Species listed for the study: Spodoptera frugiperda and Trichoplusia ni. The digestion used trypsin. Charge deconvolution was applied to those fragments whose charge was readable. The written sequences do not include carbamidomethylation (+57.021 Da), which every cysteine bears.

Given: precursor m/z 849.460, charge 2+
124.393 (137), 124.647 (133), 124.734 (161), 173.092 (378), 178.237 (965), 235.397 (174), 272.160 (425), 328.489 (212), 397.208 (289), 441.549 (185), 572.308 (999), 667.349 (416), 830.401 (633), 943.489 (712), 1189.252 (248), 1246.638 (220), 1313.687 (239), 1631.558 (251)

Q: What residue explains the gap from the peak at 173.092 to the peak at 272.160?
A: For a gap of 99.068, the match is valine (V), with residue mass 99.068.

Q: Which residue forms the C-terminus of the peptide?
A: K = lysine.

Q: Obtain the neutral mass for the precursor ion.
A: Subtract 1.00728 from the m/z and multiply the result by 2: 1696.905 Da.

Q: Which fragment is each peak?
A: 173.092 is b2; 272.160 is b3; 397.208 is y3; 667.349 is y6; 830.401 is y7; 943.489 is y8; 1313.687 is y11

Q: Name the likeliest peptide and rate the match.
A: {"TAVLEQLIYGNVSYK": "99%"}

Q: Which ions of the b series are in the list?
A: b2 and b3.

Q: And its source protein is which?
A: NF-kappa-B inhibitor-interacting Ras-like protein isoform X1 (LOC113494323, A0A7E5VJB0, Trichoplusia ni), residues 18 to 32.